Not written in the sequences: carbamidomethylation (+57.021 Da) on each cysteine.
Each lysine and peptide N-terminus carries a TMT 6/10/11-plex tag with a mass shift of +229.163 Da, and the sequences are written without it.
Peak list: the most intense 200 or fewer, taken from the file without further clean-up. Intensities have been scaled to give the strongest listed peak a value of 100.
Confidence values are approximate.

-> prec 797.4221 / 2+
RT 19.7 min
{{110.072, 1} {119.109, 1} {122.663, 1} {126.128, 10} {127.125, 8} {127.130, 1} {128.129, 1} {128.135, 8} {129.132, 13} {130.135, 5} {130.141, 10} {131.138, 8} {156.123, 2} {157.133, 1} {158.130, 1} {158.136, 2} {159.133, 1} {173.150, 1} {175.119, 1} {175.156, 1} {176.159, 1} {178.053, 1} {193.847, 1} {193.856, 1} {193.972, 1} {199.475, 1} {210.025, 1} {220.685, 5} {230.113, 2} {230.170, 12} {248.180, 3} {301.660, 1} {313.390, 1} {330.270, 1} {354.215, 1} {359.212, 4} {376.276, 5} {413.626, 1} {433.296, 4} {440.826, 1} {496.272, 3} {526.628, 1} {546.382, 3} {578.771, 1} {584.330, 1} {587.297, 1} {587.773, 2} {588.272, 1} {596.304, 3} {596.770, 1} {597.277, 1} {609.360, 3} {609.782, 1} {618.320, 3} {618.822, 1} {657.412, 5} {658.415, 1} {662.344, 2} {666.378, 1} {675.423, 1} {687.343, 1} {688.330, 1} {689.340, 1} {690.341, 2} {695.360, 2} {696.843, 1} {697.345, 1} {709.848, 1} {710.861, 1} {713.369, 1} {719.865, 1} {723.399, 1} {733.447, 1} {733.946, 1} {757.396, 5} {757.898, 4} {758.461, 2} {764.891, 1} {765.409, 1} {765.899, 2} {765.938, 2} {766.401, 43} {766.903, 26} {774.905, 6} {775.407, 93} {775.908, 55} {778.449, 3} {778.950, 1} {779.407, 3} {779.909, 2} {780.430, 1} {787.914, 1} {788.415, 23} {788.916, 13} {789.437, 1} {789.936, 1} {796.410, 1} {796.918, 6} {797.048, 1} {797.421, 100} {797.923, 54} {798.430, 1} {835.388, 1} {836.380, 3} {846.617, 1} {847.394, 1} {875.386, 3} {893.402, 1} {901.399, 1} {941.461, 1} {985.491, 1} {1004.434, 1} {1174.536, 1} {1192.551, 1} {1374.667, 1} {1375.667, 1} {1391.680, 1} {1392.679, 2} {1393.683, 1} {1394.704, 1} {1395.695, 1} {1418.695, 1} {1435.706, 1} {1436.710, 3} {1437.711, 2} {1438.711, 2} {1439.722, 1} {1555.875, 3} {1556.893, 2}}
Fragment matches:
m/z 376.276: y1 +K
m/z 433.296: y2 +G
m/z 546.382: y3 +L
m/z 713.369: y4 +E[Cation:Ca]
m/z 985.491: y8
m/z 618.320: y10^2 +HI
m/z 359.212: b1 +E
m/z 496.272: b2 +H
m/z 609.360: b3 +I
m/z 666.378: b4 +G
m/z 723.399: b5 +G
m/z 780.430: b6 +G
m/z 609.782: b10^2
m/z 695.360: y4-H2O
m/z 788.415: prec-H2O^2
m/z 797.421: prec^2
m/z 110.072: Imm-H
m/z 230.170: intact tag
m/z 126.128: reporter ion
m/z 127.125: reporter ion
m/z 127.130: reporter ion
m/z 128.129: reporter ion
m/z 128.135: reporter ion
m/z 129.132: reporter ion
m/z 130.135: reporter ion
m/z 130.141: reporter ion
m/z 131.138: reporter ion
m/z 618.822: y10^2+i
m/z 788.916: prec-H2O^2+i
m/z 797.923: prec^2+i
m/z 798.430: prec^2+2i
Top candidate: EHIGGGTELGK, carrying a calcium ion in place of two protons (+37.947 Da) at an undetermined site
Estimated probability: 75%
Also possible: -

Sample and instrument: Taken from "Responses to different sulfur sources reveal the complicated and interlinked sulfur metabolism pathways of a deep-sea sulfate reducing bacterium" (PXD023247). The material is from Oceanidesulfovibrio marinus. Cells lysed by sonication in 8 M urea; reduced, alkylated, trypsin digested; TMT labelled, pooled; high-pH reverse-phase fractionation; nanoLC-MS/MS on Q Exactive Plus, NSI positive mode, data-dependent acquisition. Sample details: run type: fraction series; strain: CS1; material: cells. Protease for the digest: trypsin. Fragmentation by HCD; spectra measured on Q Exactive Plus.